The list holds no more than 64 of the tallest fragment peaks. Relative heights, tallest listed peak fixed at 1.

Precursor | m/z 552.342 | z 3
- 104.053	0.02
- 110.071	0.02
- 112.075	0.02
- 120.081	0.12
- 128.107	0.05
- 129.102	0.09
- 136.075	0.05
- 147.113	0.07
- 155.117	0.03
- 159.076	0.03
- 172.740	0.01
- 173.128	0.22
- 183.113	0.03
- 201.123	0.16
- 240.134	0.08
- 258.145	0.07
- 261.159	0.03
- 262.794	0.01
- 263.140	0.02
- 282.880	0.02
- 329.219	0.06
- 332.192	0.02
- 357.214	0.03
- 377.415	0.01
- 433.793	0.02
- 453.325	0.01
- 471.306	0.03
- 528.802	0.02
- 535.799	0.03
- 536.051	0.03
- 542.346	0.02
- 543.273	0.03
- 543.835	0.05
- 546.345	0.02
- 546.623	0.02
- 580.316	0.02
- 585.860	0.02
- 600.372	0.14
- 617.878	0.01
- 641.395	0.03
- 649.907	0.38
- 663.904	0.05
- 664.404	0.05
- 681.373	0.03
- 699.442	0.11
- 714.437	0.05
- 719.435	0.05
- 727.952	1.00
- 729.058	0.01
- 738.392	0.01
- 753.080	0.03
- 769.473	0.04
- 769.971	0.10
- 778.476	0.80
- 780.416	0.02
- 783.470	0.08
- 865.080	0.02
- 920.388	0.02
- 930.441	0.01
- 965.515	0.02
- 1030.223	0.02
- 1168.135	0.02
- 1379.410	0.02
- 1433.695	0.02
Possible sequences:
- VTGVVLFRQLAPRAK, very strong, 99%
Mods: none
Chemical formula: C76H131N23O18
Calculated mass: 1654.0042 Da
Bond coverage: 11 of 14
Protein: Extracellular superoxide dismutase [Cu-Zn] (SOD3, P08294)
Location: 78-92
Observed mass: 1654.004 Da
Residues whose order the peaks leave open: F7-L10
Peaks accounted for:
- 104.053	0.02 (unknown)
- 110.071	0.02 (unknown)
- 112.075	0.02 (unknown)
- 120.081	0.12 (imm F)
- 128.107	0.05 (unknown)
- 129.102	0.09 (y1-H2O)
- 136.075	0.05 (unknown)
- 147.113	0.07 (y1)
- 155.117	0.03 (unknown)
- 159.076	0.03 (TG internal)
- 172.740	0.01 (unknown)
- 173.128	0.22 (a2)
- 183.113	0.03 (b2-H2O)
- 201.123	0.16 (b2)
- 240.134	0.08 (b3-H2O)
- 258.145	0.07 (b3)
- 261.159	0.03 (LF internal)
- 262.794	0.01 (unknown)
- 263.140	0.02 (unknown)
- 282.880	0.02 (unknown)
- 329.219	0.06 (a4)
- 332.192	0.02 (unknown)
- 357.214	0.03 (b4)
- 377.415	0.01 (unknown)
- 433.793	0.02 (unknown)
- 453.325	0.01 (unknown)
- 471.306	0.03 (y4)
- 528.802	0.02 (unknown)
- 535.799	0.03 (unknown)
- 536.051	0.03 (unknown)
- 542.346	0.02 (y5)
- 543.273	0.03 (unknown)
- 543.835	0.05 (y9²⁺)
- 546.345	0.02 (parent-H2O³⁺)
- 546.623	0.02 (unknown)
- 580.316	0.02 (unknown)
- 585.860	0.02 (unknown)
- 600.372	0.14 (y10²⁺)
- 617.878	0.01 (unknown)
- 641.395	0.03 (b12²⁺)
- 649.907	0.38 (y11²⁺)
- 663.904	0.05 (unknown)
- 664.404	0.05 (unknown)
- 681.373	0.03 (unknown)
- 699.442	0.11 (y12²⁺)
- 714.437	0.05 (unknown)
- 719.435	0.05 (b13²⁺)
- 727.952	1.00 (y13²⁺)
- 729.058	0.01 (unknown)
- 738.392	0.01 (unknown)
- 753.080	0.03 (unknown)
- 769.473	0.04 (y14-H2O²⁺)
- 769.971	0.10 (y14-NH3²⁺)
- 778.476	0.80 (y14²⁺)
- 780.416	0.02 (unknown)
- 783.470	0.08 (unknown)
- 865.080	0.02 (unknown)
- 920.388	0.02 (unknown)
- 930.441	0.01 (unknown)
- 965.515	0.02 (unknown)
- 1030.223	0.02 (unknown)
- 1168.135	0.02 (unknown)
- 1379.410	0.02 (unknown)
- 1433.695	0.02 (unknown)

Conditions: The biological material was derived from Homo sapiens. Digestion of the proteins employed trypsin. The fragments were produced by HCD.